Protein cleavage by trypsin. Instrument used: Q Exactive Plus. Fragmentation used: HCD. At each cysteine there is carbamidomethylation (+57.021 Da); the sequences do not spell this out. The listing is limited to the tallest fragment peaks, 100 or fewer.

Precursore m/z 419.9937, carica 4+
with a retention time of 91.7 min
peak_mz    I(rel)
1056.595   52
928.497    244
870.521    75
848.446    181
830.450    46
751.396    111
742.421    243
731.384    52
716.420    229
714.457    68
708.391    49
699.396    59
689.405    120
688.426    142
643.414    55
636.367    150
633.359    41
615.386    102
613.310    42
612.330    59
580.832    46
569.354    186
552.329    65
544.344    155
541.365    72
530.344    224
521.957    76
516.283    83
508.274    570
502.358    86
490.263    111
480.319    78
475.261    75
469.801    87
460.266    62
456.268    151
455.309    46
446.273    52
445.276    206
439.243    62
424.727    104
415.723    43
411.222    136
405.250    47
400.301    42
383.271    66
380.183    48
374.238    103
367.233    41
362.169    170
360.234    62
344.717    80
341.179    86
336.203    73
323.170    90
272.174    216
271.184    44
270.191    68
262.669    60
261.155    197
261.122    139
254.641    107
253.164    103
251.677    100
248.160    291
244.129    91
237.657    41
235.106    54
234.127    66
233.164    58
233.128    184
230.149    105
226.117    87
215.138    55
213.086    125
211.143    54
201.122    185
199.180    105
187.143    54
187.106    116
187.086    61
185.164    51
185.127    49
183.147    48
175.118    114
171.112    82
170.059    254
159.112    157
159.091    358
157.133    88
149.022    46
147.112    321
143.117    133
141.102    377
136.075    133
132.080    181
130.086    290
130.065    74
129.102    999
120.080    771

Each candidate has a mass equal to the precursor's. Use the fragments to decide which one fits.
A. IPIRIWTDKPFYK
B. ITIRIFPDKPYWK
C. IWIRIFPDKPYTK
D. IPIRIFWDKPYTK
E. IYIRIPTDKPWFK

Option C, IWIRIFPDKPYTK. Matched b and y ions: 3 for A, 3 for B, 11 for C, 9 for D and 2 for E.

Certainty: very strong
Ion assignments:
ion	m/z
y1	147.112
y2	248.160
y3	411.222
y4	508.274
y4++	254.641
y5	636.367
y6	751.396
y7	848.446
y7++	424.727
y12+++	521.957
b4	569.354
y1-H2O	129.102
y1-NH3	130.086
y2-H2O	230.149
y4-H2O	490.263
y7-H2O++	415.723
b4-NH3	552.329
a2	272.174
int PDK	341.179
int PYT	362.169
int WIR	456.268
int IRIF	530.344
imm F	120.080
imm Y	136.075
imm W	159.091